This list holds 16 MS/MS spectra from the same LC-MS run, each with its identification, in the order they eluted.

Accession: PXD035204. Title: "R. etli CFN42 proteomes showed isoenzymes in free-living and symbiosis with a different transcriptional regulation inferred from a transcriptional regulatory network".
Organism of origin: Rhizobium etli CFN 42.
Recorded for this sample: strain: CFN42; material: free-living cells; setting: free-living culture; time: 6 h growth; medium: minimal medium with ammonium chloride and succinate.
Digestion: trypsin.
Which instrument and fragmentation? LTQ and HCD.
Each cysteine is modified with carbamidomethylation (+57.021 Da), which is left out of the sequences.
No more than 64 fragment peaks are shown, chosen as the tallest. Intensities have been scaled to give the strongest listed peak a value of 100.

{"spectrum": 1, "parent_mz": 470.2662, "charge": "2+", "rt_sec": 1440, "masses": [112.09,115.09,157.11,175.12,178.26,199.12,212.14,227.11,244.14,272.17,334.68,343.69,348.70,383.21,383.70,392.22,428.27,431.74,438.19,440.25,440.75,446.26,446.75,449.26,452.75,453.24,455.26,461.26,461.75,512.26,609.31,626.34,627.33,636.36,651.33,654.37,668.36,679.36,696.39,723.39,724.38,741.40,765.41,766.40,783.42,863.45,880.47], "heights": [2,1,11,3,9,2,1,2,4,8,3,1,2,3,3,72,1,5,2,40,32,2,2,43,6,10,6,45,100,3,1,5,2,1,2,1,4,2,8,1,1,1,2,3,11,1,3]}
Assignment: RSPGNRPR - 0.99
Matched intensity: 62%; Taxon: Rhizobium etli
Assigned peaks: 175.12 [y(1)], 272.17 [y(2)], 428.27 [y(3)], 696.39 [y(6)], 348.70 [y(6)++], 783.42 [y(7)], 392.22 [y(7)++], 244.14 [b(2)], 512.26 [b(5)], 668.36 [b(6)], 334.68 [b(6)++], 765.41 [b(7)], 383.21 [b(7)++], 157.11 [y(1)-H2O], 679.36 [y(6)-NH3], 766.40 [y(7)-NH3], 383.70 [y(7)-NH3++], 227.11 [b(2)-NH3], 651.33 [b(6)-NH3], 461.26 [p-H2O++], 461.75 [p-NH3++], 112.09 [imm. R-NH3]

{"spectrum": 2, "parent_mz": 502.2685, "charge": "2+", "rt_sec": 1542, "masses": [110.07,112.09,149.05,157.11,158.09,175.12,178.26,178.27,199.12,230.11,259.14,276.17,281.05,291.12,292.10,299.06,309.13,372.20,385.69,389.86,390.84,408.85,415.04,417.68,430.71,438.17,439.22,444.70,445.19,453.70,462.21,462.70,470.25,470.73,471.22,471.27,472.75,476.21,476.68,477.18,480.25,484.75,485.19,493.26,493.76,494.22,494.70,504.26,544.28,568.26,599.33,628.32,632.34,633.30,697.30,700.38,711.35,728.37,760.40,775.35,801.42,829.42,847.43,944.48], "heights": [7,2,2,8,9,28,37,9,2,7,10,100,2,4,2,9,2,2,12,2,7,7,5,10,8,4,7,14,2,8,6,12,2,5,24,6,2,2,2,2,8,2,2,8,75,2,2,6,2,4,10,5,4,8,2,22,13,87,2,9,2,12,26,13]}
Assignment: RSQVQETR - 0.99
Matched intensity: 59%; Taxon: Rhizobium etli
Assigned peaks: 175.12 [y(1)], 276.17 [y(2)], 632.34 [y(5)], 760.40 [y(6)], 847.43 [y(7)], 372.20 [b(3)], 471.27 [b(4)], 599.33 [b(5)], 728.37 [b(6)], 829.42 [b(7)], 157.11 [y(1)-H2O], 158.09 [y(1)-NH3], 259.14 [y(2)-NH3], 711.35 [b(6)-NH3], 700.38 [a(6)], 801.42 [a(7)], 493.26 [p-H2O++], 493.76 [p-NH3++], 112.09 [imm. R-NH3]

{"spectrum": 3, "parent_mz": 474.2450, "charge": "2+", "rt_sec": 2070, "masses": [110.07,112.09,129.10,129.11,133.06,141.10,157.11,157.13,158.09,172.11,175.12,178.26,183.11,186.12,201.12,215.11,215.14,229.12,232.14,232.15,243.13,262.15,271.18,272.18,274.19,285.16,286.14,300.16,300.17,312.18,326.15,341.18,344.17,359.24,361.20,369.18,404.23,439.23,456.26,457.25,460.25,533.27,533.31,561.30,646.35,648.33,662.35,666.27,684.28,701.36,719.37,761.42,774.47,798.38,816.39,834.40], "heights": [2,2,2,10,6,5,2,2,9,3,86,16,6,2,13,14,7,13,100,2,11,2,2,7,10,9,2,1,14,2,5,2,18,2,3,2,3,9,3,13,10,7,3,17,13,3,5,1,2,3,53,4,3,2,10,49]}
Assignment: IDGTTGEVR - 0.99
Matched intensity: 47%; Taxon: Rhizobium etli
Assigned peaks: 175.12 [y(1)], 274.19 [y(2)], 460.25 [y(4)], 561.30 [y(5)], 662.35 [y(6)], 719.37 [y(7)], 834.40 [y(8)], 229.12 [b(2)], 286.14 [b(3)], 157.11 [y(1)-H2O], 158.09 [y(1)-NH3], 701.36 [y(7)-H2O], 816.39 [y(8)-H2O], 369.18 [b(4)-H2O], 201.12 [a(2)], 112.09 [imm. R-NH3]

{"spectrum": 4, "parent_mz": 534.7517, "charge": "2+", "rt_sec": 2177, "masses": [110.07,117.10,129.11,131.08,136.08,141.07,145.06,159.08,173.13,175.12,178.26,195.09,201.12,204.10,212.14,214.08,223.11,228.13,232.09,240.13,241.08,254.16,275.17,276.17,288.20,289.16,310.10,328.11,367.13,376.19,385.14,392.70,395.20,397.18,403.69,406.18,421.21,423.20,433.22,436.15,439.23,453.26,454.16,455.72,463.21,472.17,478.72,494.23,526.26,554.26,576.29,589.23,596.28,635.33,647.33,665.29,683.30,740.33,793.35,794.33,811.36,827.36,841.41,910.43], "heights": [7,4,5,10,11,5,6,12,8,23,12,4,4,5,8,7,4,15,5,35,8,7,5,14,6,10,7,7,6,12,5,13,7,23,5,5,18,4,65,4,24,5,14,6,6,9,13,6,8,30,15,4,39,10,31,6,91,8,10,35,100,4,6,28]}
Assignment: GTVQEDYTR - 0.99
Matched intensity: 52%; Taxon: Rhizobium etli
Assigned peaks: 175.12 [y(1)], 276.17 [y(2)], 439.23 [y(3)], 554.26 [y(4)], 683.30 [y(5)], 811.36 [y(6)], 406.18 [y(6)++], 910.43 [y(7)], 455.72 [y(7)++], 159.08 [b(2)], 665.29 [y(5)-H2O], 794.33 [y(6)-NH3], 397.18 [y(6)-H2O++], 141.07 [b(2)-H2O], 240.13 [b(3)-H2O], 131.08 [a(2)], 173.13 [internal TV-CO], 201.12 [internal TV], 228.13 [internal VQ], 136.08 [imm. Y]

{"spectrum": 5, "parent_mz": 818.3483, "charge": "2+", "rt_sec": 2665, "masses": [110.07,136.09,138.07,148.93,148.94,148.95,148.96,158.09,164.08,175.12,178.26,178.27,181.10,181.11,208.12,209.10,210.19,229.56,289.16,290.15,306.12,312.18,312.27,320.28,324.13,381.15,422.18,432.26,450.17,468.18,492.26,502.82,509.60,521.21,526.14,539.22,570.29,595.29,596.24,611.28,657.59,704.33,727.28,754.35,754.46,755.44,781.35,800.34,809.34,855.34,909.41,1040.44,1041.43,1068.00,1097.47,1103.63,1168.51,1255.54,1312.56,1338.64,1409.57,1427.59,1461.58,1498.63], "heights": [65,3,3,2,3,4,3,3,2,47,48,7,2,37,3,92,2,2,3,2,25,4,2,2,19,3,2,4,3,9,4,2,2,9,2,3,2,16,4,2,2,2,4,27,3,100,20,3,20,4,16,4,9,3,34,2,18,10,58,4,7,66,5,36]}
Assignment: HADGSAGMQGEGTFDR - 0.99
Matched intensity: 70%; Taxon: Rhizobium etli
Assigned peaks: 175.12 [y(1)], 290.15 [y(2)], 595.29 [y(5)], 781.35 [y(7)], 909.41 [y(8)], 1040.44 [y(9)], 1097.47 [y(10)], 1168.51 [y(11)], 1255.54 [y(12)], 1312.56 [y(13)], 1427.59 [y(14)], 1498.63 [y(15)], 209.10 [b(2)], 324.13 [b(3)], 381.15 [b(4)], 468.18 [b(5)], 539.22 [b(6)], 596.24 [b(7)], 727.28 [b(8)], 855.34 [b(9)], 521.21 [b(11)++], 1461.58 [b(15)], 158.09 [y(1)-NH3], 1409.57 [y(14)-H2O], 306.12 [b(3)-H2O], 450.17 [b(5)-H2O], 181.11 [a(2)], 809.34 [p-H2O++], 110.07 [imm. H]

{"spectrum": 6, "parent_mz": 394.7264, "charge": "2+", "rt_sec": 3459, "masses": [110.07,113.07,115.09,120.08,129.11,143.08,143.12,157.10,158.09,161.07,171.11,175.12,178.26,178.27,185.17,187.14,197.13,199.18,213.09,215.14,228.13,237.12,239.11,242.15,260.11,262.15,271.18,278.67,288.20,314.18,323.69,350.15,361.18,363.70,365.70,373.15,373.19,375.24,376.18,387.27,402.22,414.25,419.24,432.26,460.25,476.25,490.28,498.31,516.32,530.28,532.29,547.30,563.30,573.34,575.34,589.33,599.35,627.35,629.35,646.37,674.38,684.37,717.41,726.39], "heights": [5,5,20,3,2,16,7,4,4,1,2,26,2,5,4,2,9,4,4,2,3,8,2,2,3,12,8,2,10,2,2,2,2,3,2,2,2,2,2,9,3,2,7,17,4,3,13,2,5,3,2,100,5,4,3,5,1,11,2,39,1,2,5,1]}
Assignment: AAVGAMLR - 0.99
Matched intensity: 63%; Taxon: Rhizobium etli
Assigned peaks: 175.12 [y(1)], 288.20 [y(2)], 419.24 [y(3)], 490.28 [y(4)], 547.30 [y(5)], 646.37 [y(6)], 323.69 [y(6)++], 717.41 [y(7)], 143.08 [b(2)], 242.15 [b(3)], 158.09 [y(1)-NH3], 271.18 [y(2)-NH3], 402.22 [y(3)-NH3], 530.28 [y(5)-NH3], 629.35 [y(6)-NH3], 115.09 [a(2)], 143.12 [internal AV-CO], 157.10 [internal VG], 171.11 [internal AV], 228.13 [internal AVG], 260.11 [internal GAM], 373.19 [internal GAML]

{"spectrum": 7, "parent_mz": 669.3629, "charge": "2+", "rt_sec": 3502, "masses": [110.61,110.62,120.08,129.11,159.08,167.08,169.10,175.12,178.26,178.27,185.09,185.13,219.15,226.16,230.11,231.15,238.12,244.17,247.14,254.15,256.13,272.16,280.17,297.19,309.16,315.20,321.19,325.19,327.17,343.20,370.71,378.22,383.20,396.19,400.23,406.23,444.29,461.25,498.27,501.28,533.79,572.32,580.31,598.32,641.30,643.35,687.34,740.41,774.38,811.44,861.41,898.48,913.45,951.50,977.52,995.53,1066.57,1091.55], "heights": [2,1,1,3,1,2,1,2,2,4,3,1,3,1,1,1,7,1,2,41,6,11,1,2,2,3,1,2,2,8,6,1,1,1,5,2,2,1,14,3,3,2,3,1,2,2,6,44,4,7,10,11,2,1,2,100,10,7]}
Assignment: GTIAPSAPAATPQR - 0.99
Matched intensity: 83%; Taxon: Rhizobium etli
Assigned peaks: 175.12 [y(1)], 400.23 [y(3)], 501.28 [y(4)], 572.32 [y(5)], 643.35 [y(6)], 740.41 [y(7)], 370.71 [y(7)++], 811.44 [y(8)], 406.23 [y(8)++], 898.48 [y(9)], 995.53 [y(10)], 498.27 [y(10)++], 1066.57 [y(11)], 533.79 [y(11)++], 159.08 [b(2)], 272.16 [b(3)], 343.20 [b(4)], 598.32 [b(7)], 383.20 [y(3)-NH3], 977.52 [y(10)-H2O], 254.15 [b(3)-H2O], 325.19 [b(4)-H2O], 580.31 [b(7)-H2O], 244.17 [a(3)], 315.20 [a(4)], 167.08 [internal PS-H2O], 169.10 [internal AP], 185.09 [internal PS], 185.13 [internal IA], 238.12 [internal APS-H2O], 256.13 [internal APS], 309.16 [internal TPQ-H2O], 327.17 [internal TPQ]

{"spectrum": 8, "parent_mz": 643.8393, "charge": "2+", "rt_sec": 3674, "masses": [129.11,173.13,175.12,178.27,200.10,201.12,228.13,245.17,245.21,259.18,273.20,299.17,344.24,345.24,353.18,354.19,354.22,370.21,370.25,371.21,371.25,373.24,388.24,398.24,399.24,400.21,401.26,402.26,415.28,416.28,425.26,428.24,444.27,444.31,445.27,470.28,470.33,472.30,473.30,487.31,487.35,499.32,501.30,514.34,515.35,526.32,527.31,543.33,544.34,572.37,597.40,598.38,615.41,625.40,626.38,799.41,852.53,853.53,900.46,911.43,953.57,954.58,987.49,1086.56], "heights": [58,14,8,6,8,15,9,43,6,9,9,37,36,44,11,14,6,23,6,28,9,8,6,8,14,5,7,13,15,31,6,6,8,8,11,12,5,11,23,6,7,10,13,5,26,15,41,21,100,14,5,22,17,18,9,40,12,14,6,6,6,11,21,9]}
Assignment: SIVSTPVGNEQR - 0.90
Matched intensity: 11%; Taxon: Rhizobium etli
Assigned peaks: 175.12 [y(1)], 799.41 [y(7)], 400.21 [y(7)++], 900.46 [y(8)], 987.49 [y(9)], 1086.56 [y(10)], 201.12 [b(2)], 173.13 [a(2)]

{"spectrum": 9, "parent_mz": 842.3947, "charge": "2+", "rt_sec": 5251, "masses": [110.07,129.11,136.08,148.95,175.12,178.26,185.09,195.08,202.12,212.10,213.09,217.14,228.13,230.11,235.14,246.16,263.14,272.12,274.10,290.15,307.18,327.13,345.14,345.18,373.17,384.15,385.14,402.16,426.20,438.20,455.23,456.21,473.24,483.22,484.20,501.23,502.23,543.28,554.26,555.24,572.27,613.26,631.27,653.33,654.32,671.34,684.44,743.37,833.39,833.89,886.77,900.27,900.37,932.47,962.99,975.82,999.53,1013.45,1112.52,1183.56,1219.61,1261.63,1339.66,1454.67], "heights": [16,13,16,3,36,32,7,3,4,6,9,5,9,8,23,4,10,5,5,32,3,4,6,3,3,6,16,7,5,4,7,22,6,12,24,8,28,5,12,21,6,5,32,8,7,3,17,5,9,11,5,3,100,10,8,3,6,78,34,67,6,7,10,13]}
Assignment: QTDGVAVIGPDEPDDR - 0.99
Matched intensity: 72%; Taxon: Rhizobium etli
Assigned peaks: 175.12 [y(1)], 290.15 [y(2)], 502.23 [y(4)], 631.27 [y(5)], 900.37 [y(8)], 1013.45 [y(9)], 1112.52 [y(10)], 1183.56 [y(11)], 1339.66 [y(13)], 1454.67 [y(14)], 230.11 [b(2)], 345.14 [b(3)], 402.16 [b(4)], 501.23 [b(5)], 572.27 [b(6)], 671.34 [b(7)], 613.26 [y(5)-H2O], 212.10 [b(2)-H2O], 213.09 [b(2)-NH3], 327.13 [b(3)-H2O], 384.15 [b(4)-H2O], 385.14 [b(4)-NH3], 483.22 [b(5)-H2O], 484.20 [b(5)-NH3], 554.26 [b(6)-H2O], 555.24 [b(6)-NH3], 653.33 [b(7)-H2O], 654.32 [b(7)-NH3], 202.12 [a(2)], 473.24 [a(5)], 833.39 [p-H2O++], 833.89 [p-NH3++], 228.13 [internal GVA], 272.12 [internal DGV], 274.10 [internal TDG], 373.17 [internal TDGV]

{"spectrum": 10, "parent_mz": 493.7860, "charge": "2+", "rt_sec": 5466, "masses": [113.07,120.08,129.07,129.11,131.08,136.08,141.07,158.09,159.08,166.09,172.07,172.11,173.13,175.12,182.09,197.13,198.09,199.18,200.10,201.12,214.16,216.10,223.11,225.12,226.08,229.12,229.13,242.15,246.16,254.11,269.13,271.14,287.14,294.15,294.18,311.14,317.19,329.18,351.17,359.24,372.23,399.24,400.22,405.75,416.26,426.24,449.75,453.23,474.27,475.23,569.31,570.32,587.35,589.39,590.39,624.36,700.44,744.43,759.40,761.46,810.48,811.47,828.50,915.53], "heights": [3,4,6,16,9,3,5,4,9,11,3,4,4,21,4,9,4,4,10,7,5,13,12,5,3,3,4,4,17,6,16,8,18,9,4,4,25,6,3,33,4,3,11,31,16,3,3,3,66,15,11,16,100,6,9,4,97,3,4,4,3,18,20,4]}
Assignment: ASQLIDLAR - 0.99
Matched intensity: 68%; Taxon: Rhizobium etli
Assigned peaks: 175.12 [y(1)], 246.16 [y(2)], 359.24 [y(3)], 474.27 [y(4)], 587.35 [y(5)], 294.18 [y(5)++], 700.44 [y(6)], 828.50 [y(7)], 915.53 [y(8)], 159.08 [b(2)], 287.14 [b(3)], 400.22 [b(4)], 158.09 [y(1)-NH3], 229.13 [y(2)-NH3], 810.48 [y(7)-H2O], 811.47 [y(7)-NH3], 405.75 [y(7)-H2O++], 449.75 [y(8)-NH3++], 141.07 [b(2)-H2O], 269.13 [b(3)-H2O], 131.08 [a(2)], 372.23 [a(4)], 198.09 [internal SQ-H2O], 201.12 [internal ID-CO], 214.16 [internal QL-CO], 216.10 [internal SQ], 229.12 [internal ID], 242.15 [internal QL], 329.18 [internal SQL]

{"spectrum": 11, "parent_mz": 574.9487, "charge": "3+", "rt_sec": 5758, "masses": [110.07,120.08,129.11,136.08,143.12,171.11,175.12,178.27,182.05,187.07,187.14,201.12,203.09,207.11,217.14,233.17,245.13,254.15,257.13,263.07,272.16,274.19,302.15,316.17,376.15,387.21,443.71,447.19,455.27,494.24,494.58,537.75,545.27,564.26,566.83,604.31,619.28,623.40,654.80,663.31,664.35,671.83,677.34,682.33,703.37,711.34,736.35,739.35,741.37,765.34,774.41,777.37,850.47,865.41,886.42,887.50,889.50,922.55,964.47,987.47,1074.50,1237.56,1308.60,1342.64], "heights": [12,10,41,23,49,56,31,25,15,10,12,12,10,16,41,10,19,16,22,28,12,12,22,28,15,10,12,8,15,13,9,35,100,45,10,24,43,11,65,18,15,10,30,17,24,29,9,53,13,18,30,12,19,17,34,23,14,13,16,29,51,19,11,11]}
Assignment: VAMLAYSTFGHPSGER - 0.99
Matched intensity: 56%; Taxon: Rhizobium etli
Assigned peaks: 175.12 [y(1)], 545.27 [y(5)], 682.33 [y(6)], 739.35 [y(7)], 886.42 [y(8)], 443.71 [y(8)++], 987.47 [y(9)], 494.24 [y(9)++], 1074.50 [y(10)], 537.75 [y(10)++], 1237.56 [y(11)], 619.28 [y(11)++], 1308.60 [y(12)], 654.80 [y(12)++], 711.34 [y(13)++], 171.11 [b(2)], 302.15 [b(3)], 143.12 [a(2)], 187.07 [internal GE], 203.09 [internal AM], 217.14 [internal ML-CO], 245.13 [internal ML], 316.17 [internal AML], 387.21 [internal AMLA], 110.07 [imm. H], 120.08 [imm. F], 136.08 [imm. Y]

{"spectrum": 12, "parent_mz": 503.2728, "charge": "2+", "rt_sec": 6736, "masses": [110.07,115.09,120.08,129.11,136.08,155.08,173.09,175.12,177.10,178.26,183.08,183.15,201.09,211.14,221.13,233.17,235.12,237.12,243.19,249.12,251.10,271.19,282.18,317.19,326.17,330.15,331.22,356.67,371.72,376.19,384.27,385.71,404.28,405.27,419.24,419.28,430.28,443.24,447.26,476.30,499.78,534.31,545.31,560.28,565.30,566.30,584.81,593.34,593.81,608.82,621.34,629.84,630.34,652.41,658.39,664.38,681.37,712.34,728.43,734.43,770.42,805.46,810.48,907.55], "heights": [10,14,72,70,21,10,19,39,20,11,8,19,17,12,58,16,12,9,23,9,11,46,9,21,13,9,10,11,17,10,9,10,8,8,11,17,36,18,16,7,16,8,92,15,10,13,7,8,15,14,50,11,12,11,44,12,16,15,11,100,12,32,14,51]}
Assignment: EAFLDIAAR - 0.99
Matched intensity: 29%; Taxon: Rhizobium etli
Assigned peaks: 175.12 [y(1)], 317.19 [y(3)], 430.28 [y(4)], 545.31 [y(5)], 658.39 [y(6)], 805.46 [y(7)], 201.09 [b(2)], 183.08 [b(2)-H2O], 330.15 [b(3)-H2O], 173.09 [a(2)], 376.19 [internal FLD], 120.08 [imm. F]

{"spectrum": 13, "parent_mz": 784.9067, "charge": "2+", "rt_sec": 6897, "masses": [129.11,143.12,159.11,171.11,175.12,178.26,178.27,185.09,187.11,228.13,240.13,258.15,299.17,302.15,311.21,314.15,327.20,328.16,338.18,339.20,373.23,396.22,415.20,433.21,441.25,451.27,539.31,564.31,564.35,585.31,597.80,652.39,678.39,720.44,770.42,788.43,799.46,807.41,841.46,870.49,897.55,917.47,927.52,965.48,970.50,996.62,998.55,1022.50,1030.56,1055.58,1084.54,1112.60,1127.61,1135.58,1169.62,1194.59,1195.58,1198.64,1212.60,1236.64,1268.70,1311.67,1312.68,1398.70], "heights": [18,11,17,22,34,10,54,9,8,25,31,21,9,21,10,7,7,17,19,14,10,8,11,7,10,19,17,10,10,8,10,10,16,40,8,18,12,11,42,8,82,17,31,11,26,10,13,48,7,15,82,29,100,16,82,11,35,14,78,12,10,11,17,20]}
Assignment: VASVQNEYNLLYR - 0.99
Matched intensity: 37%; Taxon: Rhizobium etli
Assigned peaks: 175.12 [y(1)], 338.18 [y(2)], 451.27 [y(3)], 564.35 [y(4)], 678.39 [y(5)], 841.46 [y(6)], 970.50 [y(7)], 1084.54 [y(8)], 1212.60 [y(9)], 1311.67 [y(10)], 1398.70 [y(11)], 171.11 [b(2)], 258.15 [b(3)], 1194.59 [y(9)-H2O], 1195.58 [y(9)-NH3], 597.80 [y(9)-H2O++], 240.13 [b(3)-H2O], 339.20 [b(4)-H2O], 143.12 [a(2)], 1312.68 [y(10) 13C]

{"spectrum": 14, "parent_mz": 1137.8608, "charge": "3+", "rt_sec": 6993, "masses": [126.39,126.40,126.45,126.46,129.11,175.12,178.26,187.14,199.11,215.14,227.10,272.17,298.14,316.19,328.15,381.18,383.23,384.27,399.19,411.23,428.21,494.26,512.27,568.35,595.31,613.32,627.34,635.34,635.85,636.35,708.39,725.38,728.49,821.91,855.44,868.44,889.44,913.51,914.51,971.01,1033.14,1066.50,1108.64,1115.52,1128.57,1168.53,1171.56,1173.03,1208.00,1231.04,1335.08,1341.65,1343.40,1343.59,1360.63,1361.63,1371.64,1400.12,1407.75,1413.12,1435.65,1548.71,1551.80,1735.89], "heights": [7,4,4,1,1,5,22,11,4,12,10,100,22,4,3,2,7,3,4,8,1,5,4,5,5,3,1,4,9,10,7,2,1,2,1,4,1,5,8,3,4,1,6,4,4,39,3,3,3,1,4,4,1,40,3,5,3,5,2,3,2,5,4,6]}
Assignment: TLTPEALPEDDENAGTDDRVTPTAVGETEDPR - 0.90
Matched intensity: 56%; Taxon: Rhizobium etli
Assigned peaks: 175.12 [y(1)], 272.17 [y(2)], 1171.56 [y(11)], 821.91 [y(15)++], 1115.52 [y(21)++], 1173.03 [y(22)++], 1343.59 [y(25)++], 1400.12 [y(26)++], 1435.65 [y(27)++], 1548.71 [y(29)++], 215.14 [b(2)], 316.19 [b(3)], 613.32 [b(6)], 1335.08 [y(25)-NH3++], 595.31 [b(6)-H2O], 708.39 [b(7)-H2O], 187.14 [a(2)], 199.11 [internal TP], 227.10 [internal PE], 298.14 [internal PEA], 328.15 [internal TPE], 399.19 [internal TPEA], 411.23 [internal PEAL]

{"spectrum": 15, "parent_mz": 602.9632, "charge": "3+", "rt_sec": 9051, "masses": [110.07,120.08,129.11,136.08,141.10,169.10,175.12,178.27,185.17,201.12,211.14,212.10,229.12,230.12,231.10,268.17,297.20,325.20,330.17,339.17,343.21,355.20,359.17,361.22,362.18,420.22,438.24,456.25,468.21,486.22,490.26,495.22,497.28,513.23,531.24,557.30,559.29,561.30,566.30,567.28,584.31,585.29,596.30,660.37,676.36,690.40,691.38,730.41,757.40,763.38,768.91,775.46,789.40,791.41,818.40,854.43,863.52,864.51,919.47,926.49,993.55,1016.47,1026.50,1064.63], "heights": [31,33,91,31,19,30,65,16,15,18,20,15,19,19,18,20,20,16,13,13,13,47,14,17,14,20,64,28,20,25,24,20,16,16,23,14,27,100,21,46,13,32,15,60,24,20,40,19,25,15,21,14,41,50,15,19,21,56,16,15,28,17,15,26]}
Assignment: ISEMGGLAEQMVAESVR - 0.99
Matched intensity: 23%; Taxon: Rhizobium etli
Assigned peaks: 175.12 [y(1)], 361.22 [y(3)], 490.26 [y(4)], 561.30 [y(5)], 660.37 [y(6)], 791.41 [y(7)], 919.47 [y(8)], 201.12 [b(2)], 330.17 [b(3)], 1016.47 [b(10)], 343.21 [y(3)-H2O]

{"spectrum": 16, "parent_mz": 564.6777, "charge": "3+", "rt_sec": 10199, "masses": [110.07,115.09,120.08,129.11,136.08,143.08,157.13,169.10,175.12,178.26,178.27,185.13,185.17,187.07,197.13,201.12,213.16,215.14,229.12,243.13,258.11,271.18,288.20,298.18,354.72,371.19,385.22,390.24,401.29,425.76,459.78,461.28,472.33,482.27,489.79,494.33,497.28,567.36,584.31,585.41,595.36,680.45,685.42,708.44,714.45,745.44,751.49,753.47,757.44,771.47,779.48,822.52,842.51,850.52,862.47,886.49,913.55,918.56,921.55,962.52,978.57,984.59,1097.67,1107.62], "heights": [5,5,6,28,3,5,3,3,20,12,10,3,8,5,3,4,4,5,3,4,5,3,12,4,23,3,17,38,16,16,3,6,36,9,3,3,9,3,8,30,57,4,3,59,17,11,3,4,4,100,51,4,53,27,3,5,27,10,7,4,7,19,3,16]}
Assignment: RLDPLLAAAGELAILR - 0.99
Matched intensity: 84%; Taxon: Rhizobium etli
Assigned peaks: 175.12 [y(1)], 288.20 [y(2)], 401.29 [y(3)], 472.33 [y(4)], 585.41 [y(5)], 714.45 [y(6)], 771.47 [y(7)], 842.51 [y(8)], 913.55 [y(9)], 984.59 [y(10)], 1097.67 [y(11)], 385.22 [b(3)], 482.27 [b(4)], 595.36 [b(5)], 298.18 [b(5)++], 708.44 [b(6)], 354.72 [b(6)++], 779.48 [b(7)], 390.24 [b(7)++], 850.52 [b(8)], 425.76 [b(8)++], 921.55 [b(9)], 461.28 [b(9)++], 978.57 [b(10)], 489.79 [b(10)++], 1107.62 [b(11)], 271.18 [y(2)-NH3], 753.47 [y(7)-H2O], 567.36 [a(5)], 680.45 [a(6)], 751.49 [a(7)], 822.52 [a(8)], 115.09 [internal AA-CO], 143.08 [internal AA], 157.13 [internal LA-CO], 185.13 [internal LA], 187.07 [internal GE], 201.12 [internal LD-CO], 215.14 [internal EL-CO], 229.12 [internal LD], 243.13 [internal EL], 258.11 [internal AGE], 371.19 [internal AGEL]